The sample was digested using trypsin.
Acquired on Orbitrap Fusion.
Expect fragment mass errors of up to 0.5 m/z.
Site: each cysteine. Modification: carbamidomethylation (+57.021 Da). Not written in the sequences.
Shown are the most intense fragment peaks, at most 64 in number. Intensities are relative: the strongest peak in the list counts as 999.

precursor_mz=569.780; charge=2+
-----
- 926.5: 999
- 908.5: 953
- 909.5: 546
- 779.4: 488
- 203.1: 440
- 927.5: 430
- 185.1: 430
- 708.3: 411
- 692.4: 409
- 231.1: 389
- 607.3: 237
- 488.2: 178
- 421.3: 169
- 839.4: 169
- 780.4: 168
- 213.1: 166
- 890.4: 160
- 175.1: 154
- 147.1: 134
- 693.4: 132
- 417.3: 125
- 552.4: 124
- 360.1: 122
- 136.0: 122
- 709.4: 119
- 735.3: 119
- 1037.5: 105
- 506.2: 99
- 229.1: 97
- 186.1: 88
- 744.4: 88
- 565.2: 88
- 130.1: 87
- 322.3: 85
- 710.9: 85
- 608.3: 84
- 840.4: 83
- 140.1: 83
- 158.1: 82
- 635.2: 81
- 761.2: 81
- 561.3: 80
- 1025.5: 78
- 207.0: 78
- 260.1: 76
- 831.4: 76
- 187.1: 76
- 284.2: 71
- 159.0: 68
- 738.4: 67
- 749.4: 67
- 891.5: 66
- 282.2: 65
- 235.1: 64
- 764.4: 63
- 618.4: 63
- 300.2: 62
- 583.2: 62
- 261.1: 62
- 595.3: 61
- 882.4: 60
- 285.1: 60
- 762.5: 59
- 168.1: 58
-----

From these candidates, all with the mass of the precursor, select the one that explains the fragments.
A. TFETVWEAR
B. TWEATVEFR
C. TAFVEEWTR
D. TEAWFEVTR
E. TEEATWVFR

Best fit: E
b and y ions with a match: 6 for A, 5 for B, 2 for C, 7 for D and 10 for E.

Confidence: 99%
Peak labels:
* 158.1 = y1-NH3
* 175.1 = y1
* 203.1 = a2
* 213.1 = b2-H2O
* 231.1 = b2
* 322.3 = y2
* 360.1 = b3
* 421.3 = y3
* 607.3 = y4
* 608.3 = y4 iso1
* 708.3 = y5
* 709.4 = y5 iso1
* 779.4 = y6
* 780.4 = y6 iso1
* 890.4 = y7-H2O
* 908.5 = y7
* 909.5 = y7 iso1
* 1037.5 = y8